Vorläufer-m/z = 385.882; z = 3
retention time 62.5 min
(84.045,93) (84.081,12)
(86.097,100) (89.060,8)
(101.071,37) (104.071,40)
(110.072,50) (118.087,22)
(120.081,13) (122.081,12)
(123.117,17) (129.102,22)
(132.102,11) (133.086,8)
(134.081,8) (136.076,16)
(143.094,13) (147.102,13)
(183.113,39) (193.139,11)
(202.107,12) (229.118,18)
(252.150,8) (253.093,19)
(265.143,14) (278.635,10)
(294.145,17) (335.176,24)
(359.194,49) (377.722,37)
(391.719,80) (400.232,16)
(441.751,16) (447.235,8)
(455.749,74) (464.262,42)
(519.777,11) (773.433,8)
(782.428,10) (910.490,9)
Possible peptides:
#1 HDFRLIQQV | 99%
Modified residues: none; Formula: C52H82N16O14; Monoisotopic mass: 1154.6196 Da; Explained intensity: 56%; Bonds covered: 6 of 8; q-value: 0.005; Protein: ATP-binding cassette sub-family F member 2 (ABCF2, Q9UG63); Measured neutral mass: 1154.624 Da; Order taken from the database: H1-D2, F3-R4
Identified fragments:
86.10: L/I immonium
84.05: Q-NH3 immonium
391.72: b6^2+
455.75: b7^2+
110.07: H immonium
101.07: Q immonium
335.18: b5^2+
118.09: y1
253.09: b2
229.12: y2-NH3
120.08: F immonium
519.78: b8^2+
782.43: b6
278.64: b4^2+
910.49: b7
447.24: b7-NH3^2+

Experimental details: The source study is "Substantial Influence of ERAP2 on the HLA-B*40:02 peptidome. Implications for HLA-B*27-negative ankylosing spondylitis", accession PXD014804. Derived from Homo sapiens. Sample details: strain: HMy2.C1R transfected with HLA-B*40:02; material: B lymphoblastoid cells; extract: HLA class I-bound peptides (W6/32 immunoaffinity, acid elution). Prep note: protease digestion skipped. Fragment spectra were generated by HCD and measured on Q Exactive.